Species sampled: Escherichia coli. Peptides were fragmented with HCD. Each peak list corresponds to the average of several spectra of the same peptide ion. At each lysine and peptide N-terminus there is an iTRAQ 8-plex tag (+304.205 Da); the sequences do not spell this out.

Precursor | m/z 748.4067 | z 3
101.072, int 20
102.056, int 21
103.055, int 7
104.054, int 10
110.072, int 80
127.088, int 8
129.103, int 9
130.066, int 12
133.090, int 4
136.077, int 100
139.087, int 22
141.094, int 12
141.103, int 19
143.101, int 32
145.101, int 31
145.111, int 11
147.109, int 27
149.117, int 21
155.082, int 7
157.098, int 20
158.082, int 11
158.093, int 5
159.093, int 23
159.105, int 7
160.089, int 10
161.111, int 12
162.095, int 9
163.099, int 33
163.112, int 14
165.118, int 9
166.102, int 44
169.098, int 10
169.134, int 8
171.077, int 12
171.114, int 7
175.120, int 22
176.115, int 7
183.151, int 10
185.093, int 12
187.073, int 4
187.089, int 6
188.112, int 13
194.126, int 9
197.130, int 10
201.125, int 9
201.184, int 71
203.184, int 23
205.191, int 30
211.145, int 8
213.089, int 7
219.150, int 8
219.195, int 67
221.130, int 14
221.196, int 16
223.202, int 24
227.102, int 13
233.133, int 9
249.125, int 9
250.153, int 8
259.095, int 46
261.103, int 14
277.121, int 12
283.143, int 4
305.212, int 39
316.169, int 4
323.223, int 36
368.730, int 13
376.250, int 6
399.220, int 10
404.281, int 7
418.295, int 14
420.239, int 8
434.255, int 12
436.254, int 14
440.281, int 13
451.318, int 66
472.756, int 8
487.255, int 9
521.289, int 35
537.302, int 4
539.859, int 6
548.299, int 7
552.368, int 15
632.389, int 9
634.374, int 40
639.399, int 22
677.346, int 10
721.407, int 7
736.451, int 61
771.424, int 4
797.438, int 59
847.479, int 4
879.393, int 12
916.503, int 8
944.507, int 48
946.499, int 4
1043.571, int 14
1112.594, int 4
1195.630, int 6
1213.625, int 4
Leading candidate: TDIYFVSTFEPSTK
Match probability: 0.99
Other candidates: none
Explained intensity: 31%
Bond coverage: 9 of 13
Species: Escherichia coli
Ions assigned:
- 451.32: y1
- 552.37: y2
- 639.40: y3
- 736.45: y4
- 368.73: y4²⁺
- 521.29: b2
- 634.37: b3
- 797.44: b4
- 944.51: b5
- 1043.57: b6
- 847.48: y5-H2O
- 548.30: y7-H2O²⁺
- 1112.59: b7-H2O
- 916.50: a5
- 102.06: imm E
- 136.08: imm Y
- 305.21: intact tag